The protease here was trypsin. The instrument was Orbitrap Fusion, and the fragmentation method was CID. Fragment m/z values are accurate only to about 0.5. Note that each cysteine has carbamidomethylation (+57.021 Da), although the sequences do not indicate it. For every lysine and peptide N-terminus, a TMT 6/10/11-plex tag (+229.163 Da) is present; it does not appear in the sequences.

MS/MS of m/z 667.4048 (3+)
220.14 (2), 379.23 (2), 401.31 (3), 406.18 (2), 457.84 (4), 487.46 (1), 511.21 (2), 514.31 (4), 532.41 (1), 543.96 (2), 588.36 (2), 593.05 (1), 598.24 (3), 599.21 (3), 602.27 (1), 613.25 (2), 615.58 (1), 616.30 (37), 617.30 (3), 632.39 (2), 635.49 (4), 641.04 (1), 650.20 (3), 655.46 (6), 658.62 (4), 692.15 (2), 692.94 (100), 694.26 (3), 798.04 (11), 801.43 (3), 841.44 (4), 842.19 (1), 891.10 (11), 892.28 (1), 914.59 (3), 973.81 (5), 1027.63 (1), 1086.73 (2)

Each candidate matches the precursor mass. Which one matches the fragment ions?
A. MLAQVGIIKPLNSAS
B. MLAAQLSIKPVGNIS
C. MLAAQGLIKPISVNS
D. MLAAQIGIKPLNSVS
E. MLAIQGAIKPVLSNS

C
Matching b and y ions: 1 for A, 3 for B, 14 for C, 10 for D and 11 for E.

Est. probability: 0.99
Assigned peaks:
y(7)+	973.81
y(8)+ +I	1086.73
b(6)+	801.43
b(7)+ +L	914.59
b(7)++	457.84
b(8)+ +I	1027.63
b(8)++	514.31
b(11)++ +KPI	798.04
b(12)++ +S	841.44
b(13)++ +V	891.10
a(4)+	588.36
y(6)+ or b(4)+	616.30
y(11)++ or b(9)++	692.94